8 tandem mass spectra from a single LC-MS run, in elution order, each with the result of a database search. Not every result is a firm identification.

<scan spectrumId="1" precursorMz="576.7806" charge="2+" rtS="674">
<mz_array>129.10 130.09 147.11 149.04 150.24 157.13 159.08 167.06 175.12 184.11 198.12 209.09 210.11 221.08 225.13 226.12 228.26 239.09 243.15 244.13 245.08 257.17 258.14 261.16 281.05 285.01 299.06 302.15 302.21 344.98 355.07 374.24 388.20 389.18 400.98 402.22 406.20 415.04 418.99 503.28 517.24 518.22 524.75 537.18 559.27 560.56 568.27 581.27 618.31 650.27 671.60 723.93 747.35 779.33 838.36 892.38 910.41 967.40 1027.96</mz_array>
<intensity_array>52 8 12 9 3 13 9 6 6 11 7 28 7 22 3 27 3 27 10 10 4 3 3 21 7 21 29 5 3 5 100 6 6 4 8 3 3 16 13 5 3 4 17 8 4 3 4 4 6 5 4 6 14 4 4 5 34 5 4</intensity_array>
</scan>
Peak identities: 147.11 is y1; 261.16 is y2; 374.24 is y3; 503.28 is y4; 618.31 is y5; 747.35 is y6; 910.41 is y7; 243.15 is b2; 406.20 is b3; 650.27 is b5; 779.33 is b6; 129.10 is y1-H2O; 130.09 is y1-NH3; 244.13 is y2-NH3; 225.13 is b2-H2O; 226.12 is b2-NH3; 388.20 is b3-H2O; 389.18 is b3-NH3; 517.24 is b4-H2O; 518.22 is b4-NH3; 568.27 is precursor-NH3++; 537.18 is YEDE internal
Call: NKYEDEINK - strong

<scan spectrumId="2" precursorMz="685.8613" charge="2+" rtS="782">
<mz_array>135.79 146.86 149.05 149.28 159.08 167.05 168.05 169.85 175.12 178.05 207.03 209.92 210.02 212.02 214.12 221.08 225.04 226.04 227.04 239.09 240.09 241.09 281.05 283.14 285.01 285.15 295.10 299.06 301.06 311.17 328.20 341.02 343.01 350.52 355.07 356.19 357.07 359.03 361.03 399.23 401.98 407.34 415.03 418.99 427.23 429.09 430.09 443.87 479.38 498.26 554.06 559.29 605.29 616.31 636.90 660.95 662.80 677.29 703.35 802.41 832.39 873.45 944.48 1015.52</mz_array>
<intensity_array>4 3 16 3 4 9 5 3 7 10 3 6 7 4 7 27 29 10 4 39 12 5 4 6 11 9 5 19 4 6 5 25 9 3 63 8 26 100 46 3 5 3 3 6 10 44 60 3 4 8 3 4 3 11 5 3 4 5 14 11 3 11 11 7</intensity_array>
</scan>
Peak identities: 175.12 is y1; 559.29 is y5; 616.31 is y6; 703.35 is y7; 802.41 is y8; 873.45 is y9; 944.48 is y10; 1015.52 is y11; 214.12 is b3; 285.15 is b4; 356.19 is b5; 427.23 is b6; 498.26 is b7; 328.20 is a5; 399.23 is a6
Call: AAAAAAAAVSGGAQQR - strong

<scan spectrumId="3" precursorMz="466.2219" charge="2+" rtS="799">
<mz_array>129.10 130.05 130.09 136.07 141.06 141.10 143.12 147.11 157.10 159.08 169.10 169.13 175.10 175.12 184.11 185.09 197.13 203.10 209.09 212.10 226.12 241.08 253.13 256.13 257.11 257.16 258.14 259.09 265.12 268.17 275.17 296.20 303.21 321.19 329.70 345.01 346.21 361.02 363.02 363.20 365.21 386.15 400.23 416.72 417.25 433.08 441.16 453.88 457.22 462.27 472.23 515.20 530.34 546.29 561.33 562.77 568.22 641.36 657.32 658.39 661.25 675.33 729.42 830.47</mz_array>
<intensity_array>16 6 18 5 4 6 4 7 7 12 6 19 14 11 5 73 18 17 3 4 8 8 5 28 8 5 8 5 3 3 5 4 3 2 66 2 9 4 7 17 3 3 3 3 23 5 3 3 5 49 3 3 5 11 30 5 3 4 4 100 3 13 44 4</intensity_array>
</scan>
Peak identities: 147.11 is y1; 275.17 is y2; 346.21 is y3; 417.25 is y4; 546.29 is y5; 675.33 is y6; 257.11 is b2; 386.15 is b3; 515.20 is b4; 129.10 is y1-H2O; 130.09 is y1-NH3; 257.16 is y2-H2O; 258.14 is y2-NH3; 657.32 is y6-H2O; 568.22 is b5-H2O; 457.22 is precursor-H2O++
Call: (+27.99)-VEEEAAQK - strong

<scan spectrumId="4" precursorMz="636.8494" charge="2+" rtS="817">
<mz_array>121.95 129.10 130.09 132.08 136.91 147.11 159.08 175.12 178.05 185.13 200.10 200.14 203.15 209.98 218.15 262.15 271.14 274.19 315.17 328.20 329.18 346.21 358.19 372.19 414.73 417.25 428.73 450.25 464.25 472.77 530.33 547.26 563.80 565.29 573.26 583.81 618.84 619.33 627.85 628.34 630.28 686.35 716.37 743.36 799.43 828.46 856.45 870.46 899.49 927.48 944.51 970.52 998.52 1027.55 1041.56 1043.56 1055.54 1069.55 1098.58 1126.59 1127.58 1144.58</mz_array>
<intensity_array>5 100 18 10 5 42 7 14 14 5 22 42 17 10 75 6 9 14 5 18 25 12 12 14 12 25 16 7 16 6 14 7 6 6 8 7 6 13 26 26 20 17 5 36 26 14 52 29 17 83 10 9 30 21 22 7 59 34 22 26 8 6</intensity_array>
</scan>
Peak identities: 147.11 is y1; 218.15 is y2; 346.21 is y3; 417.25 is y4; 530.33 is y5; 159.08 is b2; 315.17 is b3; 630.28 is b5; 743.36 is b6; 372.19 is b6++; 856.45 is b7; 428.73 is b7++; 927.48 is b8; 464.25 is b8++; 1055.54 is b9; 1126.59 is b10; 563.80 is b10++; 129.10 is y1-H2O; 130.09 is y1-NH3; 200.14 is y2-H2O; 328.20 is y3-H2O; 329.18 is y3-NH3; 828.46 is a7; 899.49 is a8; 1027.55 is a9; 1098.58 is a10; 627.85 is precursor-H2O++; 628.34 is precursor-NH3++; 185.13 is LA internal; 200.10 is AQ internal; 271.14 is AQA internal; 1127.58 is b10 M+1
Call: ASRE(+57.02)EILAQAK - very weak / ASREE(+57.02)ILAQAK - very weak

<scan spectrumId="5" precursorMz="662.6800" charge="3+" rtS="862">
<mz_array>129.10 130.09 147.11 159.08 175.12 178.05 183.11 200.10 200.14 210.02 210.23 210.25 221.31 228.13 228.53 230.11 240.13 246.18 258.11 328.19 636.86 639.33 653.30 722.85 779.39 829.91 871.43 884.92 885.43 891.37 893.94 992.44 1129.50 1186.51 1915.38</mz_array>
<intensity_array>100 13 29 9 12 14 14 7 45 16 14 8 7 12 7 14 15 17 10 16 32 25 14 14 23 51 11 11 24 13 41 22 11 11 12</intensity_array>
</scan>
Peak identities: 147.11 is y1; 246.18 is y2; 722.85 is y12++; 779.39 is y13++; 829.91 is y14++; 893.94 is y15++; 200.14 is b2; 328.19 is b3; 129.10 is y1-H2O; 130.09 is y1-NH3; 885.43 is y15-NH3++; 183.11 is b2-NH3; 230.11 is QT internal
Call: AKQTLENERGE(+57.02)LANEVK - very weak / AKQTLENERGELANE(+57.02)VK - very weak / AKQTLE(+57.02)NERGELANEVK - very weak / AKQTLENE(+57.02)RGELANEVK - very weak

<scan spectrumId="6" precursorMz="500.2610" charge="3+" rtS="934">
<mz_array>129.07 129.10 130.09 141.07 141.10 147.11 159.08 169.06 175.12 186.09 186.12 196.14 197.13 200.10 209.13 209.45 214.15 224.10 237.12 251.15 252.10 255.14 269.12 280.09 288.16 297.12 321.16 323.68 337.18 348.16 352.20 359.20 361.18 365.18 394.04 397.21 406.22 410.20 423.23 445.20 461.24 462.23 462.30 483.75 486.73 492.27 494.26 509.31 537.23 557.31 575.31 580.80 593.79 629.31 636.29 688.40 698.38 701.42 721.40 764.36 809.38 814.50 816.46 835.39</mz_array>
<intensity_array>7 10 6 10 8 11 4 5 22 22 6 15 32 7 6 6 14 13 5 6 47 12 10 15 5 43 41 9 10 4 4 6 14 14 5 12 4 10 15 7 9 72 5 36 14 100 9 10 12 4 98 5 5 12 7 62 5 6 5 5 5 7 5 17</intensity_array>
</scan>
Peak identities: 147.11 is y1; 537.23 is y4; 269.12 is y4++; 636.29 is y5; 764.36 is y6; 835.39 is y7; 486.73 is y8++; 593.79 is y10++; 629.31 is y11++; 129.10 is y1-H2O; 130.09 is y1-NH3; 237.12 is y4-CH4SO++; 509.31 is b5-H2O; 323.68 is b6-H2O++; 359.20 is b7-H2O++; 423.23 is b8-H2O++; 214.15 is a2; 494.26 is precursor-H2O+++
Call: QIATLHAQVAD(+57.02)M(+15.99)K - moderate

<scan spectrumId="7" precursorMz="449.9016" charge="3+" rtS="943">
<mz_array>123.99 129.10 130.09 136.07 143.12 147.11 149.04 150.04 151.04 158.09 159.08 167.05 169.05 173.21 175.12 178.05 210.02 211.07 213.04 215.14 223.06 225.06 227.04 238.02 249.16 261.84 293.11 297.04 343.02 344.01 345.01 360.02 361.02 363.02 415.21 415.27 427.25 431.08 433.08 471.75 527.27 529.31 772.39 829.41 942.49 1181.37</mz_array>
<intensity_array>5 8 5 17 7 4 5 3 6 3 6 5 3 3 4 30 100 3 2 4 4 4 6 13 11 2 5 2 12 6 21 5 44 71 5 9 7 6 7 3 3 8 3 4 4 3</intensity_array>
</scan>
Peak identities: 147.11 is y1; 529.31 is y4; 772.39 is y6; 829.41 is y7; 415.21 is y7++; 942.49 is y8; 471.75 is y8++; 129.10 is y1-H2O; 130.09 is y1-NH3; 527.27 is y9-H2O++; 249.16 is a2; 136.07 is Imm-Y
Call: LYELGGE(+57.02)PERK - very weak

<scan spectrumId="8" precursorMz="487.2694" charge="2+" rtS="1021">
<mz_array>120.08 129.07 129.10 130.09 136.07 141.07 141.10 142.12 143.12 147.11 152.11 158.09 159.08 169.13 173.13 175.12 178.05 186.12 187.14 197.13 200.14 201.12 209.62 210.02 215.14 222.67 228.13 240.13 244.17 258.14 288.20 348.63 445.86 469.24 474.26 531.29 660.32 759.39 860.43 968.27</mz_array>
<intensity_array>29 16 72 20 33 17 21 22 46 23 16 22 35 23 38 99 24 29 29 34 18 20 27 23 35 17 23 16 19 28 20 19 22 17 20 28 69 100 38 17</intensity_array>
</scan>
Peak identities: 175.12 is y1; 474.26 is y4; 660.32 is y5; 759.39 is y6; 215.14 is b2; 158.09 is y1-NH3; 197.13 is b2-H2O; 187.14 is a2
Call: LTVE(+57.02)EAVR - weak / LTVEE(+57.02)AVR - very weak

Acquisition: The study asks how the E3 ubiquitin ligase RNF138 negatively regulates the inflammatory innate response in macrophages, looking for its interaction partners such as SMARCC1. RNF138 co-immunoprecipitates from mouse RAW264.7 macrophage cells were analysed in three replicates by mass spectrometry. Sample details: organism: Mus musculus; strain: RAW264.7; material: macrophage cells; extract: co-immunoprecipitate, in-gel tryptic digest. The proteins were cleaved with trypsin. Peptides were fragmented with HCD and the spectra were recorded on Q Exactive HF.